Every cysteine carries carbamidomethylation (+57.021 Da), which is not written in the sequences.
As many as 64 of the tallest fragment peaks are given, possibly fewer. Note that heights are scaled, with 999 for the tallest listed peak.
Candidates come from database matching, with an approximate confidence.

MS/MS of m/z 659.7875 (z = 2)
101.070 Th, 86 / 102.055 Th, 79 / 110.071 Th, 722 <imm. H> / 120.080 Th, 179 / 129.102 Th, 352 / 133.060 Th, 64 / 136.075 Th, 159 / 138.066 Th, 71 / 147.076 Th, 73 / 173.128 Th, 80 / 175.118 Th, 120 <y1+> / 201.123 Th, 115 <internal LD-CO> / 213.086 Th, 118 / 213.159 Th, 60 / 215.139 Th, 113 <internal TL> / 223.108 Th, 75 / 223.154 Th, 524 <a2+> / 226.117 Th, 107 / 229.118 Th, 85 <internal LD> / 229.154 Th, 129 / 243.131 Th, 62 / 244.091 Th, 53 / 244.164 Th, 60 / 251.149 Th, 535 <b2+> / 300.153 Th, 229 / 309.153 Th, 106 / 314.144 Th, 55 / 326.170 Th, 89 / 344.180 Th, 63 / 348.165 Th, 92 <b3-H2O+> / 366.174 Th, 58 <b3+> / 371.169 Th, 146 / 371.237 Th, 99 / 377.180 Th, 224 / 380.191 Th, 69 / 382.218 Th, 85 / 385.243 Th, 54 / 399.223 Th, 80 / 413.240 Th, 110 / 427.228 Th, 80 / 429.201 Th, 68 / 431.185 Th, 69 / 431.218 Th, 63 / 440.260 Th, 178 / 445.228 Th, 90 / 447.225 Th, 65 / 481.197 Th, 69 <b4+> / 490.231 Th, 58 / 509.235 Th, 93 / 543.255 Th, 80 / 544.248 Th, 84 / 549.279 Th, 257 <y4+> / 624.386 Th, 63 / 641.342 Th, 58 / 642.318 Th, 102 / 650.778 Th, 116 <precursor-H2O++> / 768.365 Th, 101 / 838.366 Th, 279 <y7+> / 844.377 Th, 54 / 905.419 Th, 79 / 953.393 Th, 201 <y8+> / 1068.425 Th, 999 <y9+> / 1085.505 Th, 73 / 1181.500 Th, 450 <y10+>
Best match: HLDDSSDTLCR
Confidence: 90%
Other candidates: none found
Chemical formula: C51H83N17O22S | Calculated mass: 1317.5619 Da | Matched intensity: 50% | Bonds covered: 6 of 10 | Precursor neutral mass: 1317.560 Da

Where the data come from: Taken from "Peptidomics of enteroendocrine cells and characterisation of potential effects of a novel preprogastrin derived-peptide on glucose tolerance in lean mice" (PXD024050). The sample was prepared from Mus musculus. Digestion protocol: none (no protease). Instrument = Q Exactive.